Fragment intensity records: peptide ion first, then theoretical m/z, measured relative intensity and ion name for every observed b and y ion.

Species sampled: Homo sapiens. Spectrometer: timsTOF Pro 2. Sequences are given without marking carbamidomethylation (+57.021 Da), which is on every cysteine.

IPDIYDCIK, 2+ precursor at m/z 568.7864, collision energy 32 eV
1023.482: 376 <y8>
990.460: 411 <b8>
926.429: 777 <y7>
877.376: 330 <b7>
811.402: 853 <y6>
698.318: 848 <y5>
602.318: 310 <b5>
535.254: 1000 <y4>
439.255: 716 <b4>
420.228: 416 <y3>
326.171: 391 <b3>

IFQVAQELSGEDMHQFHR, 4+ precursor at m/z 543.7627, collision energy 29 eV
1156.495: 321 <y9>
970.431: 179 <y7>
855.404: 56 <y6>
816.425: 188 <b7>
743.331: 469 <y12++>
724.364: 117 <y5>
678.809: 367 <y11++>
622.267: 1000 <y10++>
587.305: 380 <y4>
578.751: 407 <y9++>
559.324: 262 <b5>
488.287: 278 <b4>
485.719: 479 <y7++>
459.246: 312 <y3>
428.206: 364 <y6++>
389.218: 494 <b3>
362.686: 330 <y5++>
312.178: 389 <y2>

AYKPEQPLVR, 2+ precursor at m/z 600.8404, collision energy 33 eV
966.573: 229 <y8>
838.478: 1000 <y7>
741.425: 353 <y6>
717.357: 195 <b6>
612.383: 216 <y5>
589.298: 173 <b5>
484.324: 411 <y4>
363.203: 335 <b3>

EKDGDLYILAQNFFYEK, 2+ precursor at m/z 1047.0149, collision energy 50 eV
1435.726: 263 <y11>
1272.662: 165 <y10>
1118.573: 330 <b10>
1047.536: 897 <b9>
1046.494: 665 <y8>
975.457: 351 <y7>
934.452: 335 <b8>
847.398: 263 <y6>
821.368: 304 <b7>
733.356: 211 <y5>
658.304: 1000 <b6>
586.287: 634 <y4>
545.220: 397 <b5>
439.219: 516 <y3>
430.193: 474 <b4>

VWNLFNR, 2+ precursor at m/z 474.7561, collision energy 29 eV
849.437: 910 <y6>
663.357: 1000 <y5>
549.314: 543 <y4>
436.230: 243 <y3>
400.198: 218 <b3>
289.162: 477 <y2>

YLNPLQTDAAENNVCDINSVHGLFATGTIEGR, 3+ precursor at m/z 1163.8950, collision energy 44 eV
1550.244: 852 <y29++>
1445.175: 741 <y27++>
1429.674: 948 <b26++>
1381.146: 844 <y26++>
1330.622: 748 <y25++>
1258.654: 593 <y12>
1237.590: 333 <y23++>
1216.584: 437 <b11>
1213.556: 370 <b22++>
1202.072: 385 <y22++>
1185.045: 755 <b21++>
1080.529: 889 <y20++>
1023.507: 889 <y19++>
1016.505: 193 <b9>
951.489: 881 <y9>
945.468: 363 <b8>
893.958: 815 <y17++>
830.441: 400 <b7>
804.421: 556 <y8>
733.384: 1000 <y7>
729.393: 519 <b6>
722.881: 689 <y14++>
632.336: 667 <y6>
601.334: 682 <b5>
575.315: 696 <y5>
488.250: 837 <b4>
391.198: 422 <b3>

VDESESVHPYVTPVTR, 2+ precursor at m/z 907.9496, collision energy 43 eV
1069.579: 727 <y9>
932.520: 537 <y8>
883.379: 537 <b8>
672.404: 818 <y6>
647.252: 628 <b6>
573.336: 901 <y5>
472.288: 1000 <y4>

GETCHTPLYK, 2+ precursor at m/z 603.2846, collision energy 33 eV
1059.456: 470 <b9>
1019.498: 1000 <y8>
896.393: 214 <b8>
783.309: 518 <b7>
758.420: 435 <y6>
686.256: 71 <b6>
585.209: 780 <b5>
520.313: 524 <y4>
423.260: 911 <y3>
310.176: 583 <y2>

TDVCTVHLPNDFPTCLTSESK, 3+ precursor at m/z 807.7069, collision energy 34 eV
1496.684: 201 <b13>
1495.673: 221 <y13>
1399.631: 274 <b12>
1252.563: 368 <b11>
1160.533: 495 <y20++>
1137.536: 539 <b10>
1103.019: 382 <y19++>
1094.488: 544 <b19++>
1053.485: 936 <y18++>
1023.493: 583 <b9>
1022.482: 701 <y9>
973.470: 544 <y17++>
926.440: 549 <b8>
925.430: 260 <y8>
824.382: 446 <y7>
748.846: 681 <b13++>
748.340: 529 <y13++>
700.319: 500 <b12++>
676.297: 377 <b6>
664.351: 598 <y6>
626.785: 1000 <b11++>
585.279: 632 <y10++>
577.229: 230 <b5>
569.271: 755 <b10++>
551.267: 515 <y5>
512.250: 789 <b9++>
511.745: 784 <y9++>
476.181: 397 <b4>
412.695: 765 <y7++>
316.150: 829 <b3>

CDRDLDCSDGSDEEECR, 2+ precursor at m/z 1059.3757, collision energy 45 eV
1343.447: 188 <y11>
981.358: 416 <y8>
775.304: 1000 <b6>
722.277: 653 <y5>
547.193: 683 <b4>

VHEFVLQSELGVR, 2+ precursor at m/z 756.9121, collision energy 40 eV
1276.690: 630 <y11>
1147.647: 380 <y10>
1000.579: 707 <y9>
940.489: 212 <b8>
901.510: 424 <y8>
853.457: 304 <b7>
788.426: 429 <y7>
725.398: 299 <b6>
660.367: 321 <y6>
612.314: 451 <b5>
573.336: 598 <y5>
513.246: 495 <b4>
444.293: 603 <y4>
366.177: 1000 <b3>
331.209: 804 <y3>
274.187: 565 <y2>